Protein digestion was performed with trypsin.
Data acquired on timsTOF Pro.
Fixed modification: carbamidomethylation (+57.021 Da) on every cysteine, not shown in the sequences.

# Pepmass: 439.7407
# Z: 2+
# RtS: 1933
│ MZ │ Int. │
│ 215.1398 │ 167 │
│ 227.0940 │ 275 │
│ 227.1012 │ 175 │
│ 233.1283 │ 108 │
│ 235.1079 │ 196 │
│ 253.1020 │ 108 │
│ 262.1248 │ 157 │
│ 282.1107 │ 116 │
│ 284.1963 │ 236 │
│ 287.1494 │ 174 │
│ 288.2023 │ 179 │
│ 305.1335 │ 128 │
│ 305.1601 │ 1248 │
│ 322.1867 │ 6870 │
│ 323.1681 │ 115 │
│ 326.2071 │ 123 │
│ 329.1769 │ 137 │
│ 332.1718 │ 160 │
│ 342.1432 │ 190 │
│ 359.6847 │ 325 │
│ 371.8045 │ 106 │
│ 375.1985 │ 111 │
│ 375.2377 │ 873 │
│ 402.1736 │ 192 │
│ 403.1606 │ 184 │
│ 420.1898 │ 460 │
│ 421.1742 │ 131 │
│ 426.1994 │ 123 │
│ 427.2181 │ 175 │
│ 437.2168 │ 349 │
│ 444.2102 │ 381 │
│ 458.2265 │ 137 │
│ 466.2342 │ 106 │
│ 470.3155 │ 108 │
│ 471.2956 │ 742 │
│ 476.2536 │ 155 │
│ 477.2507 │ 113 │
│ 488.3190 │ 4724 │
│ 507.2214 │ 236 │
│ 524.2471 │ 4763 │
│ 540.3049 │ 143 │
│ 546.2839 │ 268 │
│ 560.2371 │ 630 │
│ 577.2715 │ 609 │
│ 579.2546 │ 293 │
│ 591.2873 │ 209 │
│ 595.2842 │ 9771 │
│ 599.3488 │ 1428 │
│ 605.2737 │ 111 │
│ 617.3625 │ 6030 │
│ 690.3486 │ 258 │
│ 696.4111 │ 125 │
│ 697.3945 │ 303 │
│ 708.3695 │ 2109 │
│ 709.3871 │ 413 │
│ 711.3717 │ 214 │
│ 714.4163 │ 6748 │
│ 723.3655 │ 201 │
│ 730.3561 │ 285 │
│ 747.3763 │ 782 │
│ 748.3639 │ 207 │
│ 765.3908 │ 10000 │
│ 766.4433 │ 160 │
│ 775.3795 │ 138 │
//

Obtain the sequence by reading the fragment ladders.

A precursor at m/z 439.7407 with charge 2+ means a neutral mass of 877.467 Da.

Beginning at water plus a proton (19.018), read the y ions from the C-terminus:
y2 322.1867: +303.1689 = perhaps F + R (order unknown)
y3 437.2168: +115.0301 = D
y4 524.2471: +87.0303 = S
y5 595.2842: +71.0371 = A
y6 708.3695: +113.0853 = L/I
y7 765.3908: +57.0213 = G
Step from the final y ion to the whole peptide (MH+): 113.08 = L/I

Reading, N- to C-terminus: LGLASD<gap 303.1689> (unresolved stretches are given as masses). L = Leu or Ile.

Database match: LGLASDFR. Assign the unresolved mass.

FR weighs 303.170, for the gap of 303.1689.
Whole peptide: calculated 877.466 Da, measured 877.467.

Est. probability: 99%
Annotation: 765.3908 (y7); 595.2842 (y5); 322.1867 (y2); 524.2471 (y4); 708.3695 (y6); 305.1601 (y2-NH3); 747.3763 (y7-H2O); 577.2715 (y5-H2O); 420.1898 (y3-NH3); 437.2168 (y3); 284.1963 (b3); 507.2214 (y4-NH3); 748.3639 (y7-NH3); 421.1742 (ASDF internal)
Another precursor seems to contribute: YPELSLR (2+), giving 288.2023 (y2); 375.2377 (y3); 488.3190 (y4); 617.3625 (y5); 714.4163 (y6)